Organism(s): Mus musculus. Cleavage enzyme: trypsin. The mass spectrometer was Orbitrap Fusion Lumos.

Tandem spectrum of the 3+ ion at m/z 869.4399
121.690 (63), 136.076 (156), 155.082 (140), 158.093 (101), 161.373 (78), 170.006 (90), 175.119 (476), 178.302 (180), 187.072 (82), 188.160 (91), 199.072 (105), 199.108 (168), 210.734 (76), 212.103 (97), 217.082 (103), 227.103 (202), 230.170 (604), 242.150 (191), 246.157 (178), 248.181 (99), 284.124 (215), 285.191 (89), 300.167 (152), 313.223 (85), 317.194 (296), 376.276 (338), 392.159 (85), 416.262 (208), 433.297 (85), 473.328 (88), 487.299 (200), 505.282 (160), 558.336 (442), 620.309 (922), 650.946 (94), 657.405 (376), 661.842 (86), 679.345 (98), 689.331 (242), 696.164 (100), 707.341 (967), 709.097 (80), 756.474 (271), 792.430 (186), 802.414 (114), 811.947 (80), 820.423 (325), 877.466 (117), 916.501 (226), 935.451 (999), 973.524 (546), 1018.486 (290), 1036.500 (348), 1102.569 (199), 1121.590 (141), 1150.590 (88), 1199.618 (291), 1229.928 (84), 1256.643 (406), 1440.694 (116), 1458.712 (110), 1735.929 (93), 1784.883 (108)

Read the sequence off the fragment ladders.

With a charge of 3+, the precursor at m/z 869.4399 amounts to 2605.298 Da as a neutral molecule.

Reading the y ions from the C-terminus, with water plus a proton (19.018) as the start:
y1 175.119: +156.101 = R
y2 246.157: +71.038 = A
y3 317.194: +71.037 = A
y4 416.262: +99.068 = V
y5 487.299: +71.037 = A
y6 558.336: +71.037 = A
y7 657.405: +99.069 = V
y8 756.474: +99.069 = V
y9 916.501: +160.027 = C(+57.02)
y10 973.524: +57.023 = G
y11 1102.569: +129.045 = E
y12 1199.618: +97.049 = P
y13 1256.643: +57.025 = G
From: last y ion; to: whole peptide (MH+); difference: 1349.66 = an open gap

b-ion series, N-terminus onward, starting at 1.007 (a proton):
b(n) 505.282: +504.275 = a gap that may be F + Q, or M(+15.99) + Q, after taking off the terminal +229.16 (this step gives no order)
b(n) 620.309: +115.027 = D
b(n) 707.341: +87.032 = S
b(n) 820.423: +113.082 = L/I
b(n) 935.451: +115.028 = D
b(n) 1036.500: +101.049 = T

b 1036.500 plus y 1256.643 differs from the neutral mass plus two protons by 314.17 = an open gap

Putting the steps together: [504.275]DSLDT[314.17]GPEGC[Carbamidomethyl]VVAAVAAR. This is not a full sequence. L = Leu or Ile.

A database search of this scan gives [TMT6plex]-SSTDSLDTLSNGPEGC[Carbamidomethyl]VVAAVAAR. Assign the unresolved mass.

504.275: [TMT6plex]-SST, 504.275 by calculation
314.17: LSN, 314.159 by calculation
Calculated mass 2605.286 Da; observed 2605.298 Da.

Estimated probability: 99%
Ions assigned:
b7 935.451
b5 707.341
b4 620.309
tag ion 230.170
y10 973.524
y1 175.119
y6 558.336
y13 1256.643
y7 657.405
b8 1036.500
b6 820.423
y3 317.194
y12 1199.618
b8-H2O 1018.486
y8 756.474
b5-H2O 689.331
y9 916.501
internal-GPE 284.124
y4 416.262
internal-PE 227.103
y5 487.299
y11 1102.569
internal-VAA 242.150
a6 792.430
y2 246.157
internal-PE-CO 199.108
b3 505.282
y3-NH3 300.167
internal-GP 155.082
y15-NH3 1440.694
b6-H2O 802.414
internal-TD-H2O 199.072
internal-TD 217.082
y1-NH3 158.093
a5 679.345
internal-EG 187.072